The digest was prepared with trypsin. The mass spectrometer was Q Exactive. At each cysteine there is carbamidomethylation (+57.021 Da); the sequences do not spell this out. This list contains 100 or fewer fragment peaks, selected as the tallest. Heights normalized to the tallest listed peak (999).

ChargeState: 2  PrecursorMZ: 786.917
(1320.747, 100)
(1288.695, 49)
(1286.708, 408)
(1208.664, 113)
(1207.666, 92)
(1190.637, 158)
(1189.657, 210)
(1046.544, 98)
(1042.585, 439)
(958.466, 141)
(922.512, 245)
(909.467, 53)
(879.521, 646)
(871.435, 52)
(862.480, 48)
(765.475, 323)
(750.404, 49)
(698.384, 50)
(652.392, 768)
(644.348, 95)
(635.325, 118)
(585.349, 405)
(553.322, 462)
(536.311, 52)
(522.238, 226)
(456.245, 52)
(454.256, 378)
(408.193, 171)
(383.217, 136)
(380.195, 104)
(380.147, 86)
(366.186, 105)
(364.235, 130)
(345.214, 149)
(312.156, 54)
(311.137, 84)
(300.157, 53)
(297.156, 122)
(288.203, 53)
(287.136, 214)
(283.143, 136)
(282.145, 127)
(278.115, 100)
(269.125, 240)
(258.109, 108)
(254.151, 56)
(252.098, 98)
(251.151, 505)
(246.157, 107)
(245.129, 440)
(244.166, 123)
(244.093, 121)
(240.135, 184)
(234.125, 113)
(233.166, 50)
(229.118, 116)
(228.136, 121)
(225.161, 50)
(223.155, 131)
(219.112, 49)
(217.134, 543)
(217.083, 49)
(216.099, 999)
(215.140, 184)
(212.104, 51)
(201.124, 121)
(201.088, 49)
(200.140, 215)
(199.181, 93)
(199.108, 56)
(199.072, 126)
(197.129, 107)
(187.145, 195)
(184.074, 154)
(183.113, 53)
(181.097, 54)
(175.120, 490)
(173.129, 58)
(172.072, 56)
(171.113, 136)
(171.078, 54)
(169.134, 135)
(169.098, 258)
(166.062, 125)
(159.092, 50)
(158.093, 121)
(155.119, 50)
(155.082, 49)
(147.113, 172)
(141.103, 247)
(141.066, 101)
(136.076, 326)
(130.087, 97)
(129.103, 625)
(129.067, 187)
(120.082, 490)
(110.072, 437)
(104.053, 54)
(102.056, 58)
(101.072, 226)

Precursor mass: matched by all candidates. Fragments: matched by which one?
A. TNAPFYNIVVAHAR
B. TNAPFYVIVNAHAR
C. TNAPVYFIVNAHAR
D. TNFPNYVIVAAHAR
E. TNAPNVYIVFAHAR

A. Counting the matched b and y ions gives 14 for A, 11 for B, 9 for C, 6 for D and 9 for E.

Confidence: 99%
Peak annotations: b2 (216.10), y6 (652.39), y8 (879.52), internal-PF-CO (217.13), Imm-F (120.08), y1 (175.12), y5 (553.32), internal-PF (245.13), y9 (1042.59), Imm-H (110.07), y11 (1286.71), y4 (454.26), Imm-Y (136.08), y7 (765.48), internal-AP (169.10), internal-AP-CO (141.10), b3-H2O (269.13), internal-PFYN (522.24), internal-NI-CO (200.14), b3 (287.14), y10 (1189.66), internal-PFY (408.19), b11 (1190.64), internal-NAP (283.14), y3 (383.22), internal-VA (171.11), b2-NH3 (199.07), y1-NH3 (158.09), internal-NI (228.14), internal-PFYNI (635.33), y2 (246.16), y3-NH3 (366.19), internal-YN (278.12)